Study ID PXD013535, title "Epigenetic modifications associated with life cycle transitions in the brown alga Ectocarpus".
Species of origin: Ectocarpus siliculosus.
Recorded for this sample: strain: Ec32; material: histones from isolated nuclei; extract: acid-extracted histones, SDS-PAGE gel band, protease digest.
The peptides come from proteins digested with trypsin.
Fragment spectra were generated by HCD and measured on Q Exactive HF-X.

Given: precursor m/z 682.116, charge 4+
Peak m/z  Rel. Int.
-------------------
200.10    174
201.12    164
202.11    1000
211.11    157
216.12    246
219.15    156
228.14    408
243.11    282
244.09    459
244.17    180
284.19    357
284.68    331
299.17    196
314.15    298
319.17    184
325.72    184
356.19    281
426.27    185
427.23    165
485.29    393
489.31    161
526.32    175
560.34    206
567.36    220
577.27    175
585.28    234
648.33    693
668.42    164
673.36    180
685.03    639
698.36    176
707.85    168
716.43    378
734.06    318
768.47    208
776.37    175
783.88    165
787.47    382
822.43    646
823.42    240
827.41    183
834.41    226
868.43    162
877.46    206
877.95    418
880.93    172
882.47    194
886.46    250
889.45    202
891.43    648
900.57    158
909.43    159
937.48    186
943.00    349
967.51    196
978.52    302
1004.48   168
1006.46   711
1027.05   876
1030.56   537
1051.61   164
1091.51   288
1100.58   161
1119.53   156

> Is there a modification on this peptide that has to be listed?
Yes, it bears deamidation on Q17.

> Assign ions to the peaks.
y(4) (489.31) | y(5) (560.34) | y(7) (716.43) | y(8) (787.47) | y(9) (900.57) | y(16)(2+) (822.43) | y(17)(2+) (886.46) | y(18)(2+) (943.00) | y(19)(2+) (978.52) | y(20)(2+) (1027.05) | y(20)(3+) (685.03) | y(21)(2+) (1100.58) | y(21)(3+) (734.06) | b(2) (228.14) | b(3) (356.19) | b(4) (427.23) | b(6) (673.36) | y(17)-H2O(2+) (877.46) | y(17)-NH3(2+) (877.95) | b(2)-NH3 (211.11) | int. QGG (243.11) | int. QAV (299.17) | int. NQA (314.15)

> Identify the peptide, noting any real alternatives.
INQAVFPALQGGPHEHQ[Deamidated]IAGVATQLK (0.85)

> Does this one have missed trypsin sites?
None present.

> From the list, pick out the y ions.
y4, y5, y7, y8, y9, y16, y17, y18, y19, y20 and y21.